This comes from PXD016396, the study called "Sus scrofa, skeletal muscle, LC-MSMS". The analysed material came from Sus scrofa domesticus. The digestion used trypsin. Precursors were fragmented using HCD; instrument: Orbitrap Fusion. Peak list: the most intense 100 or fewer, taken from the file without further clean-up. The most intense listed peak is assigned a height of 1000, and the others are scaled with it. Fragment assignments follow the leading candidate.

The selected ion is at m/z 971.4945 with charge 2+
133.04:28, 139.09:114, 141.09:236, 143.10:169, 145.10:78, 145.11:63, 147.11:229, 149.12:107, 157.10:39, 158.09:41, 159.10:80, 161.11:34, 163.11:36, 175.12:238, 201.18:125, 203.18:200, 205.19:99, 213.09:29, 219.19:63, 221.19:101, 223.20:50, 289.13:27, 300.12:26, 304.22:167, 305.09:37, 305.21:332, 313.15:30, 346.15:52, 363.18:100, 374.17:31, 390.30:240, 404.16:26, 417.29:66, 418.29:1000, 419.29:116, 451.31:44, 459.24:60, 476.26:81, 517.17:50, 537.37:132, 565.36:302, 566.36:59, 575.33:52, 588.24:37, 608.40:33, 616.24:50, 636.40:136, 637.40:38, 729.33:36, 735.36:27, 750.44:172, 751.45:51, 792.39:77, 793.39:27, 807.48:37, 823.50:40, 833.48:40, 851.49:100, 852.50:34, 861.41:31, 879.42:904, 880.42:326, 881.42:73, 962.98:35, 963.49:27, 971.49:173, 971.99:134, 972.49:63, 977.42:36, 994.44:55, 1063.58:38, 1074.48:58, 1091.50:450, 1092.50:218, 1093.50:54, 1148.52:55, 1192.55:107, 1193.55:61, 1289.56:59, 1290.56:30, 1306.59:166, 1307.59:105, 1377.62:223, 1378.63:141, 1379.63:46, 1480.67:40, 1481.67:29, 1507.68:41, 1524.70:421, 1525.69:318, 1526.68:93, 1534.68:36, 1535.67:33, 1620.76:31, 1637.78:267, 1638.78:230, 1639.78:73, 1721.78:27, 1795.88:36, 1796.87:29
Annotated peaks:
- 175.12: y1
- 363.18: y3
- 476.26: y4
- 575.33: y5
- 735.36: y6
- 792.39: y7
- 879.42: y8
- 994.44: y9
- 1091.50: y10
- 1192.55: y11
- 1306.59: y12
- 1377.62: y13
- 1524.70: y14
- 565.36: b2
- 636.40: b3
- 750.44: b4
- 851.49: b5
- 1063.58: b7
- 158.09: y1-NH3
- 289.13: y2-NH3
- 346.15: y3-NH3
- 459.24: y4-NH3
- 861.41: y8-H2O
- 977.42: y9-NH3
- 1074.48: y10-NH3
- 1289.56: y12-NH3
- 1507.68: y14-NH3
- 833.48: b5-H2O
- 537.37: a2
- 608.40: a3
- 823.50: a5
- 962.98: prec-NH3++
- 971.49: prec++
- 213.09: internal PD
- 300.12: internal PDS
- 305.09: internal SGC(cam)
- 313.15: internal NTP
- 404.16: internal SGC(cam)V
- 517.17: internal PDSGC(cam)
- 616.24: internal PDSGC(cam)V
- 133.04: Imm-C(cam)
- 566.36: b2 iso1
- 637.40: b3 iso1
- 751.45: b4 iso1
- 793.39: y7 iso1
- 852.50: b5 iso1
- 880.42: y8 iso1
- 881.42: y8 iso2
- 963.49: prec-NH3++ iso1
- 971.99: prec++ iso1
- 972.49: prec++ iso2
- 1092.50: y10 iso1
- 1093.50: y10 iso2
- 1193.55: y11 iso1
- 1290.56: y12-NH3 iso1
- 1307.59: y12 iso1
- 1378.63: y13 iso1
- 1379.63: y13 iso2
- 1525.69: y14 iso1
- 1526.68: y14 iso2
Ranking: {"(itraq8)-IFANTPDSGC(cam)VLGMR": "firm"}
Precursor mass error: -0.5 ppm
Bonds covered: 13 of 14
Order taken from the database: G13-M14